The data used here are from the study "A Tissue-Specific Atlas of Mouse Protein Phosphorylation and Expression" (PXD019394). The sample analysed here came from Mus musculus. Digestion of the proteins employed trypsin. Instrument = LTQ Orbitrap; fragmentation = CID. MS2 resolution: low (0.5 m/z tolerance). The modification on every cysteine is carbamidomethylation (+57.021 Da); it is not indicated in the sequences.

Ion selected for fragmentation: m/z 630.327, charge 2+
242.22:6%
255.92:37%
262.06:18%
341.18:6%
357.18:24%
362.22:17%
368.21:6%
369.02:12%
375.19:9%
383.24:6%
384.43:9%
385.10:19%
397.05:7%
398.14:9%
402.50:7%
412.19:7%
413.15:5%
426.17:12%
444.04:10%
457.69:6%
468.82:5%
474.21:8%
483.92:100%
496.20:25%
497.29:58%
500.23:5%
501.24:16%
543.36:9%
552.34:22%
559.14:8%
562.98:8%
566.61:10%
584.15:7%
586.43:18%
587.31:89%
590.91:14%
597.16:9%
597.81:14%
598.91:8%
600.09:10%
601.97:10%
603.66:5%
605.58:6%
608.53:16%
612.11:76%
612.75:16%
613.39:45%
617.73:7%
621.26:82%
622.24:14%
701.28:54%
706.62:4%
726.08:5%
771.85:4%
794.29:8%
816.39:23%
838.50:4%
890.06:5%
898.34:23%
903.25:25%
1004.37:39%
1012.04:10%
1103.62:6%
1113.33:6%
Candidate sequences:
#1 [+43.0058]-LVTSDPEINTK	0.90
Mods: carbamylation on the N-terminus
Formula: C53H90N14O21
Calculated monoisotopic mass: 1258.6405 Da
Bonds covered: 7 of 10
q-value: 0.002
Source protein: Nuclear migration protein nudC (Nudc, O35685)
Taxon: Mus musculus
Precursor neutral mass: 1258.639 Da
Fragment ions:
621.26	precursor-H2O^2+
701.28	y6
1004.37	y9
255.92	b2
903.25	y8
357.18	b3
898.34	b8
816.39	y7
552.34	y10^2+
362.22	y3
426.17	b4-H2O
444.04	b4
543.36	y10-H2O^2+
559.14	b5
1103.62	y10
1113.33	b10